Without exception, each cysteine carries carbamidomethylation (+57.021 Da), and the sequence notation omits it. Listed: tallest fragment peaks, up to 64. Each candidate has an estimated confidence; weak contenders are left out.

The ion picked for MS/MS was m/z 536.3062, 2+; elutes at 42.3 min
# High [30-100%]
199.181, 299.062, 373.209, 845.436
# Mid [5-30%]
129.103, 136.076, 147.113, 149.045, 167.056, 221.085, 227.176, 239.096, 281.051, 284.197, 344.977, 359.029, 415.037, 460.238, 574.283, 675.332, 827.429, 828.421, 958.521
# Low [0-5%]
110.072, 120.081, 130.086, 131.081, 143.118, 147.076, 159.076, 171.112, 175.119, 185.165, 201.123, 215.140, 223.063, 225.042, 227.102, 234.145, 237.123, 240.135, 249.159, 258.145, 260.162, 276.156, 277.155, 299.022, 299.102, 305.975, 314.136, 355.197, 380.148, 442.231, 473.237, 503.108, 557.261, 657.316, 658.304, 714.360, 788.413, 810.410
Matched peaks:
147.11 → y1+ +K
276.16 → y2+ +E
373.21 → y3+ +P
460.24 → y4+ +S
574.28 → y5+ +N
675.33 → y6+ +T
788.41 → y7+ +L
845.44 → y8+ +G
958.52 → y9+ +I
227.18 → b2+ +II
284.20 → b3+ +G
129.10 → y1-H2O+
130.09 → y1-NH3+
258.15 → y2-H2O+
355.20 → y3-H2O+
442.23 → y4-H2O+
557.26 → y5-NH3+
657.32 → y6-H2O+
658.30 → y6-NH3+
827.43 → y8-H2O+
199.18 → a2+
143.12 → int. IG-CO
171.11 → int. IG
215.14 → int. LT
227.10 → int. PE
314.14 → int. SPE
Putative peptide: IIGLTNSPEK
Conf.: 99%
Modified residues: none | Elemental formula: C47H82N12O16 | Share of listed intensity explained: 56% | Bond coverage: 9 of 9 | Source protein: Putative pyruvate, phosphate dikinase regulatory protein (CD630_24110, Q181Z6) | Position in protein: 195-204 | Protein's organism: Clostridioides difficile | Precursor neutral mass: 1070.598 Da

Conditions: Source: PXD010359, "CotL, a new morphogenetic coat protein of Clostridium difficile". Species of origin: Clostridioides difficile 630. The protein sample was treated with trypsin for digestion. These are HCD spectra acquired on Q Exactive HF.